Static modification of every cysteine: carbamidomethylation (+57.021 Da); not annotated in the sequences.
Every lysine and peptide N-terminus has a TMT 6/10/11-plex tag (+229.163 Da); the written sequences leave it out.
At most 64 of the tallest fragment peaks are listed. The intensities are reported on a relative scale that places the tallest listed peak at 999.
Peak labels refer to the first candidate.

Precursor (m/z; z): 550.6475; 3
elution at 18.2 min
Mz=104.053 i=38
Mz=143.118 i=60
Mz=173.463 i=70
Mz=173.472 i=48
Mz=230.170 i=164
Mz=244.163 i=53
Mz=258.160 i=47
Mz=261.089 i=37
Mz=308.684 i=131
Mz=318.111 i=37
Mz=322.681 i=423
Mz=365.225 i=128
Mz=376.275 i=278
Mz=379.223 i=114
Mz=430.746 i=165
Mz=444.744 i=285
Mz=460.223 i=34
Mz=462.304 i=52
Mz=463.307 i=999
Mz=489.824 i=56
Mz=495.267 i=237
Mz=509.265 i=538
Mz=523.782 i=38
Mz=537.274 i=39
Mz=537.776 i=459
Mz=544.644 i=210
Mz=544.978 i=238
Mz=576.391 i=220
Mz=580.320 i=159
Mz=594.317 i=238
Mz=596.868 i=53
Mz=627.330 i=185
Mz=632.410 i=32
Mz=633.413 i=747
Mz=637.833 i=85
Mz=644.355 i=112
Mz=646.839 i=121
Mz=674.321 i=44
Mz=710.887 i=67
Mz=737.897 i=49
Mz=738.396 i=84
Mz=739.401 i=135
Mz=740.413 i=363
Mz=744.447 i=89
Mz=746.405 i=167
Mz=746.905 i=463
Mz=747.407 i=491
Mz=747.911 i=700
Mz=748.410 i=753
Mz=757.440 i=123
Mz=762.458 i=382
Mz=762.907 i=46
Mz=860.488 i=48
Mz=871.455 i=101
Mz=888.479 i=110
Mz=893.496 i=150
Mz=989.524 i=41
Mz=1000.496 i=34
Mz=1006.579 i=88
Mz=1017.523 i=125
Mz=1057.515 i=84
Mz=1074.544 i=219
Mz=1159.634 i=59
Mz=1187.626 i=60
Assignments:
376.275 → y1 +K
463.307 → y2 +S
576.391 → y3 +L
633.413 → y4 +G
762.458 → y5 +E
893.496 → y6 +M
1006.579 → y7 +I
258.160 → b2^2 +RE
644.355 → b3 +E
322.681 → b3^2
757.440 → b4 +I
379.223 → b4^2
888.479 → b5 +M
444.744 → b5^2
1017.523 → b6 +E
509.265 → b6^2
1074.544 → b7 +G
537.776 → b7^2
1187.626 → b8 +L
594.317 → b8^2
637.833 → b9^2 +S
744.447 → y5-18
627.330 → b3-17
740.413 → b4-17
871.455 → b5-17
1000.496 → b6-17
1057.515 → b7-17
860.488 → a5
989.524 → a6
1159.634 → a8
544.644 → prec-18^3
261.089 → int. ME
318.111 → int. MEG
104.053 → imm. M
230.170 → cleaved tag
544.978 → prec-18^3 iso1
Proposed sequence: REEIMEGLSK
Conf.: almost certain
Molecular formula: C65[13C]8H126N16[15N]2O22S; Monoisotopic mass: 1648.9224 Da; Mass error: -1.0 ppm; Bond coverage: 8 of 9; From protein: glutamine--fructose-6-phosphate transaminase (isomerizing) (CTHT_0003740, G0RZP9)

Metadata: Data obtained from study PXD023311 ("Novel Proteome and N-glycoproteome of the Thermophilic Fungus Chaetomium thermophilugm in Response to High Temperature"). The biological source of the sample is Thermochaetoides thermophila. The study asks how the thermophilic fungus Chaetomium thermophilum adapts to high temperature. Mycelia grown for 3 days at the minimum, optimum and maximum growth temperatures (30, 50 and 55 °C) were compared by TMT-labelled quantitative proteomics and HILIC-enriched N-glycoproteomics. Sample details: strain: CGMCC 3.17990; material: mycelium; medium: CCM medium; time: 3 days growth; temperature: 30, 50 and 55 °C mixed in one TMT set; fraction: 15. The proteins had been digested by trypsin. Instrument and fragmentation method: Q Exactive Plus, HCD.